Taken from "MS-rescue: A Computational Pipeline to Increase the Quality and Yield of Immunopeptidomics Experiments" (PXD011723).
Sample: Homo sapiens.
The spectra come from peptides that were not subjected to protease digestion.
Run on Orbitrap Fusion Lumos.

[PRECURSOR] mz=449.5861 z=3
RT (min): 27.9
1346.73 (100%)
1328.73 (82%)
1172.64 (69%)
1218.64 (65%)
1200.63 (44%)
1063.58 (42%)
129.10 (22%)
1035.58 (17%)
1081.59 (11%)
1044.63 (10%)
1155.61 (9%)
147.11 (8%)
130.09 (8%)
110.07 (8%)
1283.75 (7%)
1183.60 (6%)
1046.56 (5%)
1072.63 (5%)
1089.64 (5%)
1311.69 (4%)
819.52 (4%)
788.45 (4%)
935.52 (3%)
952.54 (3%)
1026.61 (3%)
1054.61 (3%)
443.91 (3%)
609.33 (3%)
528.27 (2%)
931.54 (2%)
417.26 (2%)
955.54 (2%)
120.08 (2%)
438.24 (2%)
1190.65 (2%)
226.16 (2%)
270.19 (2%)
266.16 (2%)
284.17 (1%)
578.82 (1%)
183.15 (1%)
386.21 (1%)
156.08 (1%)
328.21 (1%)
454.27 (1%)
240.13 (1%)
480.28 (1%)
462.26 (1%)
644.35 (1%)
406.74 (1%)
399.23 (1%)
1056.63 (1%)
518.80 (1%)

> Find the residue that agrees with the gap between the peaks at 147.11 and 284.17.
The gap is 137.06, which matches histidine (H), residue mass 137.06.

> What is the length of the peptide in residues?
Residue count: 10.

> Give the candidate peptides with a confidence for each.
RIFQSRFQHK
Probability correct: 99%
Alternative assignments: nothing close

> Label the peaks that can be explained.
110.07 imm H | 120.08 imm F | 129.10 y1-H2O | 130.09 y1-NH3 | 147.11 y1 | 266.16 y2-H2O | 270.19 b2 | 284.17 y2 | 386.21 b6-NH3++ | 417.26 b3 | 443.91 precursor-NH3+++ | 788.45 b6 | 935.52 b7 | 1035.58 a8 | 1046.56 b8-NH3 | 1063.58 b8 | 1172.64 y9-H2O | 1183.60 b9-NH3 | 1190.65 y9 | 1200.63 b9

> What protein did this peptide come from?
Apoptotic protease-activating factor 1 (APAF1, O14727), residues 994 to 1003.